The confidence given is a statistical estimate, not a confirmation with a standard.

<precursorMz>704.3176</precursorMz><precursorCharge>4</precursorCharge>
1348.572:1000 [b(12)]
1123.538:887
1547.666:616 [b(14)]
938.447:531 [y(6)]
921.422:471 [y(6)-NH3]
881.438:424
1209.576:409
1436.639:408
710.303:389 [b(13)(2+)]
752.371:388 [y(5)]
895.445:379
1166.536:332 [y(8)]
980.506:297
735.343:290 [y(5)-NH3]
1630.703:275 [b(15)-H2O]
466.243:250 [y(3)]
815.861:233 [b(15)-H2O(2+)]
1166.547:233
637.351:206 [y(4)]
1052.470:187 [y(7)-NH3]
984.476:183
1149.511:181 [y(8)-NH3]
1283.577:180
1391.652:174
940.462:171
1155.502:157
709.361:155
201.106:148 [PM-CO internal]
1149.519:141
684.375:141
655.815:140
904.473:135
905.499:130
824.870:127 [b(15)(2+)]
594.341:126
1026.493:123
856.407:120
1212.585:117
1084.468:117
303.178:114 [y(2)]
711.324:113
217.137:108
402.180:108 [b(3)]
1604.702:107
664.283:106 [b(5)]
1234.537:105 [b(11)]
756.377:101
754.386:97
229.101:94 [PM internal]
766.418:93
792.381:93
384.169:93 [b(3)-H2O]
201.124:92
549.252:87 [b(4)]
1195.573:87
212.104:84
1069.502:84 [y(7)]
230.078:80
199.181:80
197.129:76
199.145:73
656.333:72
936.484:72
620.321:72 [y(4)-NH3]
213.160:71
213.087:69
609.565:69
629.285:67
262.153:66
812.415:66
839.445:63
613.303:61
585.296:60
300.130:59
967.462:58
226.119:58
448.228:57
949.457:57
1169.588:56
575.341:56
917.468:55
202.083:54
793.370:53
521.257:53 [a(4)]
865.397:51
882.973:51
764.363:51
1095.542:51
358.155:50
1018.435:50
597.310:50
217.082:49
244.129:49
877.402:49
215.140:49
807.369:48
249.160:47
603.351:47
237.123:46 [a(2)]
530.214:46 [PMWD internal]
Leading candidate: YTHFDAGTHGFNAQTPMWDK(+43.01)YQR - fairly high
Mods: carbamylation on K20 | Elemental formula: C126H172N36O37S | Precursor error: +0.3 ppm | Intensity explained: 43% | Bonds covered: 14 of 22 | Measured neutral mass: 2813.241 Da | Residues the ladder does not order: Y1-H3, A6-F11, Q22-R23

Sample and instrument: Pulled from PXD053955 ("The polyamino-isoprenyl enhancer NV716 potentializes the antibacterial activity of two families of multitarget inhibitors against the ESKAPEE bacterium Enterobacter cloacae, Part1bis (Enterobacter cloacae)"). The biological source of the sample is Enterobacter cloacae. Conditions of this sample: strain: ATCC 23355; material: cell lysate; extract: streptavidin enrichment of click-labelled proteins. Proteins were digested with trypsin. Note that the instrument was Q Exactive Plus. Note that fragments of known charge are reported as if singly charged.